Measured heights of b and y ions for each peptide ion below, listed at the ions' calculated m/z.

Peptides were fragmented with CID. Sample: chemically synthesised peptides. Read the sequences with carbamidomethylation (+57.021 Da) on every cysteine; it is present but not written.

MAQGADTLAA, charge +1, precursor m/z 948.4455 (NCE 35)
331.143,"1" = b(3)
459.202,"2" = b(5)
561.288,"1" = y(6)
574.229,"7" = b(6)
618.309,"2" = y(7)
675.277,"10" = b(7)
746.368,"11" = y(8)
788.361,"88" = b(8)
817.405,"1" = y(9)
859.398,"100" = b(9)

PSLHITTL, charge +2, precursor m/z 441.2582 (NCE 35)
132.102,"12" = y(1)
185.092,"10" = b(2)
233.150,"76" = y(2)
274.663,"10" = b(5)^2
298.176,"17" = b(3)
325.187,"33" = b(6)^2
334.197,"37" = y(3)
349.216,"4" = y(6)^2
375.711,"78" = b(7)^2
392.732,"4" = y(7)^2
435.235,"22" = b(4)
447.281,"5" = y(4)
548.319,"100" = b(5)
584.340,"7" = y(5)
649.367,"78" = b(6)
697.424,"10" = y(6)
750.414,"49" = b(7)
784.456,"14" = y(7)

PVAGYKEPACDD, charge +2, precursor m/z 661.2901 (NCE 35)
197.128,"6" = b(2)
249.072,"3" = y(2)
268.166,"8" = b(3)
325.187,"3" = b(4)
373.198,"1" = b(7)^2
409.102,"15" = y(3)
421.724,"10" = b(8)^2
457.243,"4" = b(9)^2
480.139,"5" = y(4)
488.250,"15" = b(5)
499.200,"4" = y(8)^2
527.711,"3" = y(9)^2
537.258,"27" = b(10)^2
563.229,"5" = y(10)^2
577.192,"72" = y(5)
594.771,"87" = b(11)^2
612.764,"14" = y(11)^2
616.345,"47" = b(6)
706.235,"10" = y(6)
745.388,"33" = b(7)
834.330,"33" = y(7)
842.441,"6" = b(8)
913.478,"33" = b(9)
997.393,"12" = y(8)
1054.415,"27" = y(9)
1073.508,"13" = b(10)
1125.452,"100" = y(10)
1224.520,"4" = y(11)

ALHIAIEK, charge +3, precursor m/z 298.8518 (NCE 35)
147.113,"10" = y(1)
185.128,"6" = b(2)
195.123,"6" = y(3)^2
218.139,"2" = b(4)^2
230.642,"3" = y(4)^2
253.658,"15" = b(5)^2
276.155,"12" = y(2)
287.184,"21" = y(5)^2
310.200,"3" = b(6)^2
322.187,"10" = b(3)
355.713,"53" = y(6)^2
374.721,"5" = b(7)^2
389.239,"28" = y(3)
412.255,"100" = y(7)^2
435.271,"3" = b(4)
460.277,"7" = y(4)
506.309,"12" = b(5)
573.361,"2" = y(5)

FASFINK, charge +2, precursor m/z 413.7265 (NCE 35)
147.113,"2" = y(1)
219.113,"60" = b(2)
261.156,"5" = y(2)
306.145,"6" = b(3)
374.240,"9" = y(3)
453.213,"1" = b(4)
521.308,"11" = y(4)
566.297,"2" = b(5)
608.340,"100" = y(5)
679.377,"16" = y(6)
680.340,"8" = b(6)

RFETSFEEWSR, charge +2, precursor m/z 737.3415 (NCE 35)
262.151,"2" = y(2)
304.177,"8" = b(2)
433.219,"23" = b(3)
448.230,"54" = y(3)
449.209,"10" = b(7)^2
513.730,"2" = b(8)^2
534.267,"6" = b(4)
577.273,"59" = y(4)
585.757,"5" = y(9)^2
606.770,"1" = b(9)^2
621.299,"4" = b(5)
650.286,"5" = b(10)^2
659.291,"4" = y(10)^2
706.315,"14" = y(5)
768.367,"14" = b(6)
853.384,"8" = y(6)
897.410,"72" = b(7)
940.416,"14" = y(7)
1026.453,"100" = b(8)
1041.464,"58" = y(8)
1170.506,"21" = y(9)
1212.532,"20" = b(9)
1299.564,"21" = b(10)
1317.575,"39" = y(10)

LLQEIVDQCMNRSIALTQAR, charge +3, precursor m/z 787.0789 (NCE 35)
246.156,"3" = y(2)
355.234,"5" = b(3)
374.215,"6" = y(3)
475.262,"21" = y(4)
484.277,"11" = b(4)
508.304,"7" = y(9)^2
565.325,"10" = y(10)^2
588.346,"29" = y(5)
597.361,"17" = b(5)
630.846,"7" = y(11)^2
659.383,"100" = y(6)
696.429,"13" = b(6)
710.861,"15" = y(12)^2
750.869,"42" = b(12)^2
772.468,"13" = y(7)
774.890,"27" = y(13)^2
794.385,"10" = b(13)^2
811.456,"7" = b(7)
832.404,"61" = y(14)^2
850.927,"26" = b(14)^2
859.500,"10" = y(8)
881.938,"97" = y(15)^2
886.445,"40" = b(15)^2
938.480,"34" = y(16)^2
939.515,"15" = b(8)
942.987,"25" = b(16)^2
993.511,"16" = b(17)^2
1003.001,"49" = y(17)^2
1057.540,"16" = b(18)^2
1067.031,"41" = y(18)^2
1093.059,"7" = b(19)^2
1099.545,"2" = b(9)
1123.573,"3" = y(19)^2
1230.586,"2" = b(10)
1344.629,"2" = b(11)

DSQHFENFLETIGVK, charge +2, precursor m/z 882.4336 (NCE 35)
303.203,"12" = y(3)
331.125,"1" = b(3)
416.287,"5" = y(4)
468.184,"21" = b(4)
503.207,"2" = b(8)^2
517.334,"21" = y(5)
559.749,"1" = b(9)^2
615.252,"26" = b(5)
624.270,"2" = b(10)^2
646.377,"13" = y(6)
648.845,"5" = y(11)^2
674.794,"5" = b(11)^2
717.375,"100" = y(12)^2
731.336,"3" = b(12)^2
744.295,"23" = b(6)
759.461,"24" = y(7)
781.404,"7" = y(13)^2
809.381,"6" = b(14)^2
824.920,"63" = y(14)^2
858.338,"17" = b(7)
906.529,"17" = y(8)
1005.406,"16" = b(8)
1020.572,"36" = y(9)
1118.490,"12" = b(9)
1149.615,"64" = y(10)
1247.533,"20" = b(10)
1296.683,"78" = y(11)
1348.580,"7" = b(11)
1433.742,"17" = y(12)
1461.664,"7" = b(12)
1518.686,"6" = b(13)
1617.754,"7" = b(14)

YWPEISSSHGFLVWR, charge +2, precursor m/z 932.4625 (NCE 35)
350.150,"2" = b(2)
361.198,"2" = y(2)
460.267,"2" = y(3)
573.351,"3" = y(4)
576.245,"1" = b(4)
644.844,"5" = y(11)^2
689.329,"2" = b(5)
720.419,"3" = y(5)
757.891,"100" = y(13)^2
777.441,"9" = y(6)
850.931,"2" = y(14)^2
914.500,"18" = y(7)
1001.532,"4" = y(8)
1087.484,"3" = b(9)
1088.564,"6" = y(9)
1175.596,"13" = y(10)
1288.680,"4" = y(11)
1291.574,"2" = b(11)
1404.658,"2" = b(12)
1417.722,"1" = y(12)
1503.727,"2" = b(13)
1514.775,"9" = y(13)
1689.806,"1" = b(14)

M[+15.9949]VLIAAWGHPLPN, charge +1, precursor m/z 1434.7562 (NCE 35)
440.250,"2" = y(4)
544.316,"2" = b(5)
577.309,"9" = y(5)
615.353,"4" = b(6)
634.331,"12" = y(6)
801.433,"8" = b(7)
820.410,"19" = y(7)
858.454,"14" = b(8)
891.447,"14" = y(8)
962.484,"9" = y(9)
995.513,"100" = b(9)
1075.568,"7" = y(10)
1092.566,"10" = b(10)
1188.652,"10" = y(11)
1205.650,"77" = b(11)
1287.721,"3" = y(12)
1302.703,"6" = b(12)